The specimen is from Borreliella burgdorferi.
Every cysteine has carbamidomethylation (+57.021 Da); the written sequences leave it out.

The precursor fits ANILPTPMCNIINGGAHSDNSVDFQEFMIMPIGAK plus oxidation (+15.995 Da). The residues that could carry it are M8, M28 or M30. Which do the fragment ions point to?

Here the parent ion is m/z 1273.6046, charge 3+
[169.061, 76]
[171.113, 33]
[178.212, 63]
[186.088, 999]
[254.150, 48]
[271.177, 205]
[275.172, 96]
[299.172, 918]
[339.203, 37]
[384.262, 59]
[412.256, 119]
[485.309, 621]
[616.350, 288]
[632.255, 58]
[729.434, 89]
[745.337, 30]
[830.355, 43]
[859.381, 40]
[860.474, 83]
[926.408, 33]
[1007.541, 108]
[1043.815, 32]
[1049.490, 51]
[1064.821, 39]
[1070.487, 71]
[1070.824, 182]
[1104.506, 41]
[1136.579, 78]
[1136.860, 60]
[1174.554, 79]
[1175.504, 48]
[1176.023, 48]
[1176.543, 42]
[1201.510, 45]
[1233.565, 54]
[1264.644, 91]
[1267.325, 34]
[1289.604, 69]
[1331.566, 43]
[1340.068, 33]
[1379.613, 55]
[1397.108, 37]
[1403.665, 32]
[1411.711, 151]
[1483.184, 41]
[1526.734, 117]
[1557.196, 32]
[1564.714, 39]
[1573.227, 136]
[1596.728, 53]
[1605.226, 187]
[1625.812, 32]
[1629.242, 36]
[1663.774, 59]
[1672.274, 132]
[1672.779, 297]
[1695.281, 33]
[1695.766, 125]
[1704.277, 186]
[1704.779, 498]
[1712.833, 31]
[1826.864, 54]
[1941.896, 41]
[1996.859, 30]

M8, not M28, is consistent with y(9) at 1007.541, y(12) at 1411.711 and y(13) at 1526.734. ion(s): y(6) at 616.350, y(12) at 1411.711 and y(13) at 1526.734 | fits: M8 | does not fit: M30. The modification sits at M8, so the peptide is ANILPTPM[+15.9949]CNIINGGAHSDNSVDFQEFMIMPIGAK.

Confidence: 0.99
Fragment ions: 186.088 is b(2), 299.172 is b(3), 485.309 is y(5), 1704.779 is y(31)^2+i, 1672.779 is y(31)-CH4SO^2+i, 616.350 is y(6), 271.177 is a(3), 1605.226 is y(29)^2, 1704.277 is y(31)^2, 1411.711 is y(12), 1573.227 is y(29)-CH4SO^2, 1672.274 is y(31)-CH4SO^2, 1695.766 is y(31)-H2O^2+i, 412.256 is b(4), 1526.734 is y(13), 1007.541 is y(9), 275.172 is y(3), 1264.644 is y(11), 729.434 is y(7), 860.474 is y(8), 1136.579 is y(10), 169.061 is b(2)-NH3, 1289.604 is y(24)^2, 384.262 is a(4), 632.255 is int PM[+15.9949]CNI, 1826.864 is y(16), 1596.728 is y(29)-NH3^2, 1483.184 is y(27)^2, 1941.896 is y(17), 339.203 is int PIGA, 171.113 is int IG, 1695.281 is y(31)-H2O^2, 1625.812 is y(14), 1712.833 is y(15), 745.337 is int PM[+15.9949]CNII